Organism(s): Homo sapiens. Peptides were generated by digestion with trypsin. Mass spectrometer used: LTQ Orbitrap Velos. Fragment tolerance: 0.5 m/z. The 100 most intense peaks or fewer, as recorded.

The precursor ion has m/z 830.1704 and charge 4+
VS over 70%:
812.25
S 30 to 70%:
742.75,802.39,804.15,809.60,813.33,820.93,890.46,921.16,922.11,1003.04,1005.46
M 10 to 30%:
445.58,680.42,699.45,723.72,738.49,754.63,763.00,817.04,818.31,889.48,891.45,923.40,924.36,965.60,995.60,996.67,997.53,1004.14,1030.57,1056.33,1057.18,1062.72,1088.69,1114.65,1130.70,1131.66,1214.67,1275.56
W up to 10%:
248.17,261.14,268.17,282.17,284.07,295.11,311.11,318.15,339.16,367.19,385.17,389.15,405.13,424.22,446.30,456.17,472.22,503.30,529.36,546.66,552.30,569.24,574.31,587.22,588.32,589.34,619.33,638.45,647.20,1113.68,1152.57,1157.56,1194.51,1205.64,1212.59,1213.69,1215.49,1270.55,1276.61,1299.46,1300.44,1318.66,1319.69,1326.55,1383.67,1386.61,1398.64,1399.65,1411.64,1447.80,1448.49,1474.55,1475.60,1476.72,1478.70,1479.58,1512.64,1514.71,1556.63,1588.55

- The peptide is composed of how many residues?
  Residues: 30.

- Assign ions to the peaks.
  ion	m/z
y2	311.11
y3	424.22
b4	446.30
y8++	503.30
y4	552.30
y5	680.42
b21+++	742.75
y21+++	763.00
y7	890.46
y7 isotope	891.45
b27+++	965.60
b19-H2O++ or y27+++	996.67
y8	1005.46
b21++	1113.68
b23-H2O++	1205.64
b23++	1214.67
b25++	1319.69
b12	1411.64
b27++	1447.80

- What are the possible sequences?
  MAQDLK[Label:2H(4)]DIIEHLNTSGAPADTSDPLQQIC[Carbamidomethyl]K[Label:2H(4)] (very high)